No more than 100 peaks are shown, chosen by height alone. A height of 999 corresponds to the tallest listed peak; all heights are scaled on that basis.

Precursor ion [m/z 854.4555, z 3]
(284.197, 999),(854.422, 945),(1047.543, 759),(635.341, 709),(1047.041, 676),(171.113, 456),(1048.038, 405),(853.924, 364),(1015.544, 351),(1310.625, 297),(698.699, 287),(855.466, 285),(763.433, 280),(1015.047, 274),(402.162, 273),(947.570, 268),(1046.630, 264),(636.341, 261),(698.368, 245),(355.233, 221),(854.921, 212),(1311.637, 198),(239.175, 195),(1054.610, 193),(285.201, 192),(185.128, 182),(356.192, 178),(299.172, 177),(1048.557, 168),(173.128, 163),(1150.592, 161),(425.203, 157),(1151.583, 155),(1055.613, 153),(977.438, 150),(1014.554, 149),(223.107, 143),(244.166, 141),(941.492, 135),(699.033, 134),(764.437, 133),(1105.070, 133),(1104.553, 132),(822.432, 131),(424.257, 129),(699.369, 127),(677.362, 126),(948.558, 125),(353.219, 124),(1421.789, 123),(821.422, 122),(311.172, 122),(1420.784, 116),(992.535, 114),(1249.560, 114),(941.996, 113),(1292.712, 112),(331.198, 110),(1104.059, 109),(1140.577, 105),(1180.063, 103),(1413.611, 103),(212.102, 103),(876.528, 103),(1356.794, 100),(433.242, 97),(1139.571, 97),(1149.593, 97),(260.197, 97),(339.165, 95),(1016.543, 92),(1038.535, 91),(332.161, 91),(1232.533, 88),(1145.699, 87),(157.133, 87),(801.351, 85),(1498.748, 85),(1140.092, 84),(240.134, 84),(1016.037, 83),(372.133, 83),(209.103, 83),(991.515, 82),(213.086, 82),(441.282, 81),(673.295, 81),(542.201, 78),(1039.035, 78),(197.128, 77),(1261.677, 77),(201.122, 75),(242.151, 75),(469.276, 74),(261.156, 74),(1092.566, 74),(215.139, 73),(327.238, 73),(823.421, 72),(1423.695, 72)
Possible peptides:
  GIIANPNC[Carbamidomethyl]STIQM[Oxidation]VVALKPIYDK | 0.99
Elemental formula: C113H189N29O34S2
Theoretical neutral mass: 2560.3393 Da
Error: +2.1 ppm
Intensity explained: 48%
Bonds covered: 15 of 22
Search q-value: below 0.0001
From protein: Aspartate-semialdehyde dehydrogenase (asd, O67716)
Protein positions: 124-146
Protein's organism: Aquifex aeolicus
Neutral mass: 2560.345 Da
Assignments:
b2 171.113
b3 284.197
b3 isotope 285.201
internal IAN 299.172
a4 327.238
b4 355.233
internal PNC[Carbamidomethyl] 372.133
y3 425.203
a5 441.282
b5 469.276
y5 635.341
y5 isotope 636.341
internal PNC[Carbamidomethyl]STI 673.295
y6 763.433
y6 isotope 764.437
y7 876.528
y16 2+ 941.492
y16 2+ isotope 941.996
y8 947.570
y18-CH4SO 2+ 1015.047
y18-CH4SO 2+ isotope 1015.544
y18-NH3 2+ 1038.535
y18-NH3 2+ isotope 1039.035
y9 1046.630
y18 2+ 1047.041
y18 2+ isotope 1047.543
y18 2+ 2nd isotope 1048.038
y19 2+ 1104.059
y19 2+ isotope 1104.553
y20 2+ 1139.571
y10 1145.699
b21 2+ 1150.592
y11 1292.712
y12-CH4SO 1356.794
y12 1420.784
y12 isotope 1421.789

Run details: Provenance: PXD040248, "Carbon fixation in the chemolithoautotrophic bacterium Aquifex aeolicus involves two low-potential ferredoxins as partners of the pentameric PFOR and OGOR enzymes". Organism: Aquifex aeolicus. Peptides were generated by digestion with trypsin. Instrument: Q Exactive, HCD.